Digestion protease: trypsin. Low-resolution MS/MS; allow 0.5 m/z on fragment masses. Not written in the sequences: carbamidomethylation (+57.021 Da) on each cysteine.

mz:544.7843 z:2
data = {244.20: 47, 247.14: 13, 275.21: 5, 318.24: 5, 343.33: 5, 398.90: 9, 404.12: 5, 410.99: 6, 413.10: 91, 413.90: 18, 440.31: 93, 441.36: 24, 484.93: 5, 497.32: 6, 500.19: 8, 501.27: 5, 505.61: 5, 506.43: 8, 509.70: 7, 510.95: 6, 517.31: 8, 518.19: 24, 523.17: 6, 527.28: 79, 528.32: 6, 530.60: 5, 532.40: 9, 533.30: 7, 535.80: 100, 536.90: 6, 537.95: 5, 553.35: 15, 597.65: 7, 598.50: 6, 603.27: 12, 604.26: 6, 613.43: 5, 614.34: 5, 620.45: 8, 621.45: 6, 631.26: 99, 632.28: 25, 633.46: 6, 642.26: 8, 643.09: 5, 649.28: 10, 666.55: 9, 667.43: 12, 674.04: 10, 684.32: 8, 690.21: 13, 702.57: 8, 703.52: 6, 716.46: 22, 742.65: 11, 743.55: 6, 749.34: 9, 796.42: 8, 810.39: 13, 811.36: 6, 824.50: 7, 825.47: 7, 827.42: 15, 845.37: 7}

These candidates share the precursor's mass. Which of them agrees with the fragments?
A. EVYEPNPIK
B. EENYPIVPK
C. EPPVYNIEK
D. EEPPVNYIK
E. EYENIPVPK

Chosen: E (EYENIPVPK).

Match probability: 99%
Peak assignments: y2 = 244.20, b2-H2O = 275.21, y3 = 343.33, y7++ = 398.90, b3-H2O = 404.12, y4 = 440.31, y4 iso1 = 441.36, b4-H2O = 518.19, precursor-H2O++ = 535.80, y5 = 553.35, b5-H2O = 631.26, b5 = 649.28, y6 = 667.43, y7 = 796.42, b7-H2O = 827.42, b7 = 845.37